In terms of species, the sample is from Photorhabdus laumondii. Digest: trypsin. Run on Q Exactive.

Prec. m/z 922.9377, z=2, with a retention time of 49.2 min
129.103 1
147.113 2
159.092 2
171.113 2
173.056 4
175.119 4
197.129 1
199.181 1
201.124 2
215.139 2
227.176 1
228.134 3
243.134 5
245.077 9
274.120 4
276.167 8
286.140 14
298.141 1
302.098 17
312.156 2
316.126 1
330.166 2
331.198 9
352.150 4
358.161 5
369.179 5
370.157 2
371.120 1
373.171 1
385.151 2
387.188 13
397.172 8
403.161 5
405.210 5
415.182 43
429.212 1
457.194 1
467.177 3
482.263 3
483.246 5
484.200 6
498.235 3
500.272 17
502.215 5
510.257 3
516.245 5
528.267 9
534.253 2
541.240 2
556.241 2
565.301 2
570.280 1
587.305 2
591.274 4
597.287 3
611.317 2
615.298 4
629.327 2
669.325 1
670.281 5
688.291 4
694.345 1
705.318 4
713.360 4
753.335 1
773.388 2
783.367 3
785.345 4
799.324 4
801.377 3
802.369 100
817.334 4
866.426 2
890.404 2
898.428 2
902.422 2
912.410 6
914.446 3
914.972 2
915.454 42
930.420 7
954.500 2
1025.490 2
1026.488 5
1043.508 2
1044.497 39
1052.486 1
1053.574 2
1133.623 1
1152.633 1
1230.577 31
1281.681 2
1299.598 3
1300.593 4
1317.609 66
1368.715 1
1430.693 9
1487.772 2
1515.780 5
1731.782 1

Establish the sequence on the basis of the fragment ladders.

Precursor at m/z 922.9377 and 2+, hence neutral mass 1843.861 Da.

y ions, from the C-terminus, starting at water plus a proton (19.018):
y1 175.119: +156.101 = R
y2 276.167: +101.048 = T
y3 405.210: +129.043 = E
y4 534.253: +129.043 = E
y5 591.274: +57.021 = G
y6 705.318: +114.044 = N
y7 802.369: +97.051 = P
y8 915.454: +113.085 = L/I
y9 1044.497: +129.043 = E
y10 1230.577: +186.080 = W
y11 1317.609: +87.032 = S
y12 1430.693: +113.084 = L/I
y? 1731.782: +301.089 = a gap consistent with D + W
From the last y ion to the intact peptide (MH+): 113.09 = L/I

b fragments, read from the N-terminus, starting with one proton (1.007):
b2 171.113: +170.106 = a gap consistent with A + V, or G + L/I
b3 286.140: +115.027 = D
b4 415.182: +129.042 = E
b5 528.267: +113.085 = L/I
b6 615.298: +87.031 = S
b7 801.377: +186.079 = W
b8 930.420: +129.043 = E
b9 1043.508: +113.088 = L/I

The complement of y 1731.782 lies 57.02 from b 171.113: G

Sequence matched: IGDEISWELPNGEETR (theoretical mass 1843.859 Da). The steps do not tell L from I, so the letters chosen there are not shown by the ladders.

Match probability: 0.99
Fragment assignments:
- 159.09: W immonium
- 171.11: b2+
- 173.06: int(GD)
- 175.12: y1+
- 201.12: int(IS)
- 215.14: int(EI-CO)
- 243.13: int(EI)
- 245.08: int(DE)
- 274.12: int(SW)
- 276.17: y2+
- 286.14: b3+
- 302.10: int(GDE)
- 312.16: int(EIS-H2O)
- 316.13: int(WE)
- 330.17: int(EIS)
- 358.16: int(DEI)
- 385.15: int(SWE-H2O)
- 387.19: a4+
- 397.17: b4-H2O+
- 403.16: int(SWE)
- 405.21: y3+
- 415.18: b4+
- 429.21: int(WEL)
- 500.27: a5+
- 510.26: b5-H2O+
- 516.25: y4-H2O+
- 528.27: b5+
- 534.25: y4+
- 587.31: a6+
- 591.27: y5+
- 597.29: b6-H2O+
- 615.30: b6+
- 688.29: y6-NH3+
- 705.32: y6+
- 773.39: a7+
- 783.37: b7-H2O+
- 785.35: y7-NH3+
- 801.38: b7+
- 802.37: y7+
- 898.43: y8-NH3+
- 902.42: a8+
- 912.41: b8-H2O+
- 915.45: y8+
- 930.42: b8+
- 1025.49: b9-H2O+
- 1026.49: y9-H2O+
- 1043.51: b9+
- 1044.50: y9+
- 1230.58: y10+
- 1299.60: y11-H2O+
- 1300.59: y11-NH3+
- 1317.61: y11+
- 1430.69: y12+
- 1731.78: y15+